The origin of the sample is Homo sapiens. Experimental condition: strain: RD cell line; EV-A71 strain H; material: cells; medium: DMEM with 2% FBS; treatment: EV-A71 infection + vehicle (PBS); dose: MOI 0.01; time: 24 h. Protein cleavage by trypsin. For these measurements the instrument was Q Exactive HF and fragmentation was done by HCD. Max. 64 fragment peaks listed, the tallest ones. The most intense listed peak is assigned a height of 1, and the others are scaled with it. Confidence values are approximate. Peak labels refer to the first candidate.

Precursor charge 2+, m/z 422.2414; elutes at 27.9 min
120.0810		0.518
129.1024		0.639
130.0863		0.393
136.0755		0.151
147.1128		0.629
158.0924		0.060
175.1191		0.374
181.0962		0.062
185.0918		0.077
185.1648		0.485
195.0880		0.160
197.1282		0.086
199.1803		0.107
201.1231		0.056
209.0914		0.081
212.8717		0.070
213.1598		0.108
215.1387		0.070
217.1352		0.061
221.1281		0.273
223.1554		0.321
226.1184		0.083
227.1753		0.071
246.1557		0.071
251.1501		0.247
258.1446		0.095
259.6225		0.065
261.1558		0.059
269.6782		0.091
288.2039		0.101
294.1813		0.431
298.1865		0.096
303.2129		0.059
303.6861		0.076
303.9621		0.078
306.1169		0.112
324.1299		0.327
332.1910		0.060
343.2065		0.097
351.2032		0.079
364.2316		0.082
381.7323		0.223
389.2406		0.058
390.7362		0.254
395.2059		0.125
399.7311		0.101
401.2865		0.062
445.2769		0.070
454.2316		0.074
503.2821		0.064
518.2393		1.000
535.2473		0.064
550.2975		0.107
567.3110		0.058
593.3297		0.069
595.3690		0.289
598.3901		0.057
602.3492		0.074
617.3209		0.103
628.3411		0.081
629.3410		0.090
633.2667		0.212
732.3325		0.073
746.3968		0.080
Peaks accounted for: [(147.1128, "y1"), (389.2406, "y3"), (593.3297, "y5"), (251.1501, "b2"), (129.1024, "y1-18"), (130.0863, "y1-17"), (223.1554, "a2"), (120.0810, "imm. F")]
Likeliest peptide: HLGFELK (leaning)
Measured neutral mass: 842.468 Da